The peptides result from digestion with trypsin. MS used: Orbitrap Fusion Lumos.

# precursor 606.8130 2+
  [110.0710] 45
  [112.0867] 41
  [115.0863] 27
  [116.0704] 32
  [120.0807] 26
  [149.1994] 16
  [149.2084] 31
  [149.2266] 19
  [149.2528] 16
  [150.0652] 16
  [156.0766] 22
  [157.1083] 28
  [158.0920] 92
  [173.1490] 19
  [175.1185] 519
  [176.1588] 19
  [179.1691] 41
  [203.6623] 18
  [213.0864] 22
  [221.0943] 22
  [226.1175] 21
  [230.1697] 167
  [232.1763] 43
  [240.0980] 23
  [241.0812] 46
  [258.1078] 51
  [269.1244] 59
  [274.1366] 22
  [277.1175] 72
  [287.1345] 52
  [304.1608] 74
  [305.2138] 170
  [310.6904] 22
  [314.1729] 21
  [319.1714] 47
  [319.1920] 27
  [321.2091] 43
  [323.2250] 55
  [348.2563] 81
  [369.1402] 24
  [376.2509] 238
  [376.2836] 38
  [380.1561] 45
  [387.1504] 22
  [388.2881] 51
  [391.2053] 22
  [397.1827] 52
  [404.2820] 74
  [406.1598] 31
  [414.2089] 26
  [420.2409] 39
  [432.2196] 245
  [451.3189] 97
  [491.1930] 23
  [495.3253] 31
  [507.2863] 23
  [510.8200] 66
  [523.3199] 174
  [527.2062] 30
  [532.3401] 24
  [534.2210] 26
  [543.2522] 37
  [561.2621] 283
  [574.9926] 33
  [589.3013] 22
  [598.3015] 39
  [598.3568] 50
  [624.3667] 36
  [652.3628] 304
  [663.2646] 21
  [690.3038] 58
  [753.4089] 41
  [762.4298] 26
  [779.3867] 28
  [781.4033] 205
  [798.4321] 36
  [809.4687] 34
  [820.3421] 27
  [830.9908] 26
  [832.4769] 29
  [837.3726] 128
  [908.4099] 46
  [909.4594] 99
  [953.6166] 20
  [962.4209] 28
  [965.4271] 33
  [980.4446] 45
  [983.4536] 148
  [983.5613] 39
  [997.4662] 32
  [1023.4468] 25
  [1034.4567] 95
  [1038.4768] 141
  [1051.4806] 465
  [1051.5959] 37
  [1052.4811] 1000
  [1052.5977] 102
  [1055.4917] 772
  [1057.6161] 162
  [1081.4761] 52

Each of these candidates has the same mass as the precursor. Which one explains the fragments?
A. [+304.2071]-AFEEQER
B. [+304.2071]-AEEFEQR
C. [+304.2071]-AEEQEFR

Answer: A
Per candidate, the matched b and y ions number 11 for A, 5 for B and 3 for C.

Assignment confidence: 99%
Peaks accounted for: 175.1185 (y1), 304.1608 (y2), 432.2196 (y3), 561.2621 (y4), 690.3038 (y5), 837.3726 (y6), 376.2509 (b1), 523.3199 (b2), 652.3628 (b3), 781.4033 (b4), 909.4594 (b5), 157.1083 (y1-H2O), 158.0920 (y1-NH3), 287.1345 (y2-NH3), 414.2089 (y3-H2O), 543.2522 (y4-H2O), 820.3421 (y6-NH3), 348.2563 (a1), 495.3253 (a2), 624.3667 (a3), 753.4089 (a4), 598.3015 (precursor-NH3^2), 369.1402 (int EEQ-H2O), 387.1504 (int EEQ), 406.1598 (int FEE), 534.2210 (int FEEQ), 112.0867 (imm R-NH3), 120.0807 (imm F), 305.2138 (tag ion)